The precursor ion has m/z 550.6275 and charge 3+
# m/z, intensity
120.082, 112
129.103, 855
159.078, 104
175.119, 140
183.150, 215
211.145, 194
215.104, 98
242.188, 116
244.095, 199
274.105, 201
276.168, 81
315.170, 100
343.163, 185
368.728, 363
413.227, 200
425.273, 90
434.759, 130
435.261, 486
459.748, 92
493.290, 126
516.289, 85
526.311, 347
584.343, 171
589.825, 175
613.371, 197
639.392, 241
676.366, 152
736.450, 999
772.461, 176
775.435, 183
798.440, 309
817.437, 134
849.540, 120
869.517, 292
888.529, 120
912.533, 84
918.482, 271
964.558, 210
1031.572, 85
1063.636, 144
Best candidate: TGDVVFITGHIYTAR
Chance of being right: 99%
Other contenders: n/a
Chemical formula: C75H116N20O22
Share of listed intensity explained: 16%
Backbone bonds with an ion: 7 of 14
Source protein: Fumarate hydratase (C3Y92_04750, A0A4P6HN80)
Observed mass: 1648.861 Da
Stretches of unproven order: T1-G2, G9-A14
Fragment ions:
| m/z | ion |
|---|---|
| 120.082 | immonium F |
| 159.078 | b2 |
| 175.119 | y1 |
| 274.105 | b3 |
| 459.748 | y8 2+ |
| 516.289 | y9 2+ |
| 589.825 | y10 2+ |
| 817.437 | y7 |
| 918.482 | y8 |
| 1031.572 | y9 |
Likely interfering peptide: LKDAGVVDLPLLHTR/3 at m/z 549.66, with b2 242.188, y2 276.168, y3 413.227, y4 526.311, b6 584.343, y6 736.450, b8 798.440, y7 849.540, y8 964.558, y9 1063.636

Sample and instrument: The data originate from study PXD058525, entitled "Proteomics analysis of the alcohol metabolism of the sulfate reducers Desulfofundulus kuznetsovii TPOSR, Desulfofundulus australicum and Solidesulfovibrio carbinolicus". Sample details: material: cells; genotype: wild type; treatment: electron donor: methanol; dose: 20 mM; medium: sulfate basal medium with cobalt and vitamin B12; time: mid-exponential phase. Enzymatic digestion was performed using trypsin. Acquired on Orbitrap Exploris 480 with HCD.